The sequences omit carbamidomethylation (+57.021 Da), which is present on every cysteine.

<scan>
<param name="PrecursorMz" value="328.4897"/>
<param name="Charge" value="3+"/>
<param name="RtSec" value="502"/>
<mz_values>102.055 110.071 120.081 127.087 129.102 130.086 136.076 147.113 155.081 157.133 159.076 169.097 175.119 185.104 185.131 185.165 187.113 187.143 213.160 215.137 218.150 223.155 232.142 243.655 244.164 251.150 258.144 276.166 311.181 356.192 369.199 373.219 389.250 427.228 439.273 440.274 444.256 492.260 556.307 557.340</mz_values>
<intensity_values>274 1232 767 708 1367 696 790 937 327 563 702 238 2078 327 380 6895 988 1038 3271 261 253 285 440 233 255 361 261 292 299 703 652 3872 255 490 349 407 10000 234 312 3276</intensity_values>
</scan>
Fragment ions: 102.06 imm E, 110.07 imm H, 159.08 a2, 175.12 y1, 185.10 y3(2+), 232.14 y2, 369.20 y3
Ranked matches:
  DAEDAIHGR [90%]
Formula: C39H62N14O16
Calculated mass: 982.4468 Da
Explained intensity: 12%
Cleavages seen: 3 of 8
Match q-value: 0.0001

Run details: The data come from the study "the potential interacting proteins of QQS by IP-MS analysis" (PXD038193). Sample from Arabidopsis thaliana. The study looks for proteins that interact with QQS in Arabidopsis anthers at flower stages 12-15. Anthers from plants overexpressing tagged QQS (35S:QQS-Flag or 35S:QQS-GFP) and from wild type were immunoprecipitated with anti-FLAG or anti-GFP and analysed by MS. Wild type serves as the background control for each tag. Sample details: material: anthers; time: flower stage 12-15; genotype: QQS overexpression (35S:QQS-Flag); extract: anti-FLAG immunoprecipitation. For digestion, trypsin was used. Fragmentation was carried out by HCD, with LTQ as the instrument.